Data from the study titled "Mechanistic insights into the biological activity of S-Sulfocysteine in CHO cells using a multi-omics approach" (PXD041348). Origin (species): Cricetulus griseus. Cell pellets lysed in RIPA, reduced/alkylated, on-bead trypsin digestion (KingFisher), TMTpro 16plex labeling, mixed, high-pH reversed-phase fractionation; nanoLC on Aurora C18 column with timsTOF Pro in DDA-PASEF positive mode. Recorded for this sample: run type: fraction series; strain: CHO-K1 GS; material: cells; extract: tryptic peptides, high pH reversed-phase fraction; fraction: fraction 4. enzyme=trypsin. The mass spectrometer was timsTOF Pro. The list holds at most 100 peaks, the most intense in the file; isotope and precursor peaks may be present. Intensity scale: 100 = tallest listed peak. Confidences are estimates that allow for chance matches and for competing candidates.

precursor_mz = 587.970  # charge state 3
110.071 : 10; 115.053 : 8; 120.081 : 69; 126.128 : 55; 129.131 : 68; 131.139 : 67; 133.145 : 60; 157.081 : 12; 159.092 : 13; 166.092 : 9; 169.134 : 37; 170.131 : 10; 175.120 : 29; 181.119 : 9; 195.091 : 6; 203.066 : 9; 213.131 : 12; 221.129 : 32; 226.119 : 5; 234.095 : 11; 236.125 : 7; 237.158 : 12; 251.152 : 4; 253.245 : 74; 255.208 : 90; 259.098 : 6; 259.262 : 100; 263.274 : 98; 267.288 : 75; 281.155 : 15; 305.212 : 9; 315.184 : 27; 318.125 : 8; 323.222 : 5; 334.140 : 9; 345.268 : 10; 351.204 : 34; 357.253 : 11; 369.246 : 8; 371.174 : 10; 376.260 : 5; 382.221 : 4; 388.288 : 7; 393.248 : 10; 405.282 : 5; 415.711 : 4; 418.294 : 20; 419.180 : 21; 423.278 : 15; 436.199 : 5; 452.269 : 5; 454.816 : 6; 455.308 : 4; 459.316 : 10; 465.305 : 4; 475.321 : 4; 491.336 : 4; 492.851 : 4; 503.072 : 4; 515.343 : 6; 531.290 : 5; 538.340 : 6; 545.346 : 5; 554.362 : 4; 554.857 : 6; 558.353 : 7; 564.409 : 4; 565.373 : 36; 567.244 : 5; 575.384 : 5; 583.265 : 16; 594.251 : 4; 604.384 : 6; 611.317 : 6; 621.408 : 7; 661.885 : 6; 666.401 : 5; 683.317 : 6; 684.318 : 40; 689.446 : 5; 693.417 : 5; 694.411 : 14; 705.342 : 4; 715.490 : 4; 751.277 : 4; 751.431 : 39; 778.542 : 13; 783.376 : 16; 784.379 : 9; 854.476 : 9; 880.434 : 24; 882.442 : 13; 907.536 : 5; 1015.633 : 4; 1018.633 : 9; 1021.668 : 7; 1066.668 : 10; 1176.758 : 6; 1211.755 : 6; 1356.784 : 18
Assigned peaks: 175.120 = y1 +R | 436.199 = y3 +TC(cam) | 583.265 = y4 +F | 684.318 = y5 +T | 783.376 = y6 +V | 880.434 = y7 +P | 418.294 = b1 +(tmtpro)-I | 565.373 = b2 +F | 694.411 = b3 +E | 751.431 = b4 +G | 318.125 = y2-NH3 | 334.140 = internal FEG | 120.081 = imm(F) | 305.212 = whole tag | 126.128 = tag reporter | 129.131 = tag reporter | 131.139 = tag reporter | 133.145 = tag reporter | 784.379 = y6 isotope
First choice: (tmtpro)-IFEGMPVTFTC(cam)R (0.99)
Modifications: a TMTpro tag on the N-terminus and carbamidomethylation on C11 | Elemental formula: C73[13C]7H125N17[15N]2O21S2 | Calculated mass: 1760.8914 Da | Explained intensity: 35% | Precursor neutral mass: 1760.888 Da